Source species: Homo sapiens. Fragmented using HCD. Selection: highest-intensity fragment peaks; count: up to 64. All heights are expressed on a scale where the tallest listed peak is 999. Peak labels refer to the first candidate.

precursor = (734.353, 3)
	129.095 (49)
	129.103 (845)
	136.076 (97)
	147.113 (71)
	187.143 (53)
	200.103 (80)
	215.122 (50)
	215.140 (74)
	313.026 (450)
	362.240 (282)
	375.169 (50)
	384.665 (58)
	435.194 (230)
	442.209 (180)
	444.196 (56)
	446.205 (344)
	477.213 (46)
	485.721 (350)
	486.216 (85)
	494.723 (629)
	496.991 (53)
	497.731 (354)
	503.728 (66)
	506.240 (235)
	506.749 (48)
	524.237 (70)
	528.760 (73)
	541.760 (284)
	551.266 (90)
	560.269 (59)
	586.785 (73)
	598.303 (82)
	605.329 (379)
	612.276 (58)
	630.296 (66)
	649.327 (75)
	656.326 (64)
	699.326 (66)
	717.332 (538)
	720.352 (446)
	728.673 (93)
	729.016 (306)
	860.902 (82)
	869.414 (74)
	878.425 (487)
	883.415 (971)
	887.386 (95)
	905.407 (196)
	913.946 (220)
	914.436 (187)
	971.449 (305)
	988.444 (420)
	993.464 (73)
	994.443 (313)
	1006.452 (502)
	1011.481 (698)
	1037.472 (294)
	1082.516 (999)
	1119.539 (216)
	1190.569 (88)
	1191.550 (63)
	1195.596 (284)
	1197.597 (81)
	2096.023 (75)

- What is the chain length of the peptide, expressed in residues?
  Peptide length = 20 residues.

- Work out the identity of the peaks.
  129.10 [y1-H2O], 136.08 [imm. Y], 147.11 [y1], 187.14 [internal TL-CO], 200.10 [internal AQ], 215.14 [internal TL], 362.24 [y3], 375.17 [b3], 442.21 [y7(2+)], 444.20 [b9-H2O(2+)], 446.21 [b4], 494.72 [b10-H2O(2+)], 497.73 [y8-NH3(2+)], 503.73 [b10(2+)], 506.24 [y8(2+)], 541.76 [y9(2+)], 551.27 [b11-H2O(2+)], 560.27 [b11(2+)], 586.79 [b12-H2O(2+)], 598.30 [y10(2+)], 605.33 [y5], 612.28 [b6-H2O], 630.30 [b6], 699.33 [b7-H2O], 717.33 [b7], 720.35 [y6], 728.67 [precursor-NH3(3+)], 869.41 [y16-H2O(2+)], 878.43 [y16(2+)], 883.42 [y7], 887.39 [b9-H2O], 905.41 [b9], 913.95 [y17(2+)], 971.45 [y18(2+)], 988.44 [b10-H2O], 993.46 [y8-H2O], 994.44 [y8-NH3], 1006.45 [b10], 1011.48 [y8], 1082.52 [y9], 1119.54 [b11], 1190.57 [b12], 1195.60 [y10]

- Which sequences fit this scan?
  KMDAPSSSTTLAQYDNESKK
Confidence: 99%

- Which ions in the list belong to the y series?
  y1, y3, y5, y6, y7, y8, y9, y10, y16, y17 and y18.

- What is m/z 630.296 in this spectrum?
  At m/z 630.296: b6, corresponding to the first 6 residues (KMDAPS), charge 1+.

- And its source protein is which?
  Cytoplasmic tyrosine-protein kinase BMX (BMX, P51813), residues 181 to 200.